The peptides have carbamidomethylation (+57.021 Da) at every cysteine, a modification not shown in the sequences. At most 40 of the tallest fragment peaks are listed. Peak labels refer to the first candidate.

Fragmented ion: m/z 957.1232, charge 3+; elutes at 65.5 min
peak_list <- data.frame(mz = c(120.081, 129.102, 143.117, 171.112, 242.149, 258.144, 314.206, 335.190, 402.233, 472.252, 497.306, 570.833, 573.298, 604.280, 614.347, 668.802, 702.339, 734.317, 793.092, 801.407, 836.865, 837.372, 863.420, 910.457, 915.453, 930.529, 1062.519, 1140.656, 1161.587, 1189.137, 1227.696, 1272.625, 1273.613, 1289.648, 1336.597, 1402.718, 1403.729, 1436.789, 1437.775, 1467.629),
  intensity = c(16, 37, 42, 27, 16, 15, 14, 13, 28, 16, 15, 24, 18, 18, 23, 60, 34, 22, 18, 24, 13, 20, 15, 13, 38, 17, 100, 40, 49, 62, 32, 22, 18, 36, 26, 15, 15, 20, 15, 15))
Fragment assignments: y9 (1062.519), b12^2+ (668.802), y10 (1161.587), a2 (143.117), y8 (915.453), y1-18 (129.102), y11 (1289.648), y6 (702.339), b2 (171.112), b12 (1336.597), y7 (801.407), b13^2+ (734.317), y11-17 (1272.625), y5 (573.298), b11^2+ (604.280), y4 (472.252), int. LQ (242.149), imm. F (120.081), y12 isotope (1403.729), b8 (863.420), y12 (1402.718), b3 (258.144), b13 (1467.629), y3 (335.190)
Best match: AVSFNKSESQEEMLQVFNVETHTSK
Confidence in the match: confident
PTMs: none; Formula: C123H193N33O44S; Monoisotopic mass: 2868.3600 Da; Precursor mass error: -4.3 ppm; Explained intensity: 65%; Bond coverage: 15 of 24; Protein match: HEAT repeat-containing protein 1 (HEATR1, Q9H583); Location: 1484-1508; Taxon: Homo sapiens; Precursor neutral mass: 2868.348 Da; Order not shown by the fragments: A1-V2, F4-E8, S9-E11, T23-K25

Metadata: The biological material was derived from Homo sapiens. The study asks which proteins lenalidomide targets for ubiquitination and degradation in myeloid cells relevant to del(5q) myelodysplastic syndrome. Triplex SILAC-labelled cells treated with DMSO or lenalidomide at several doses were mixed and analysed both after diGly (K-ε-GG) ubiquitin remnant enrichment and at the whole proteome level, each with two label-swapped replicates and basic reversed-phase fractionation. Sample conditions: extract: whole proteome; method: triplex SILAC (light/medium/heavy), basic reversed-phase fractionation, Q Exactive; silac mix: light lenalidomide 1 uM, medium lenalidomide 10 uM, heavy DMSO; fraction: 10. Proteins were digested with trypsin. Which fragmentation method? HCD.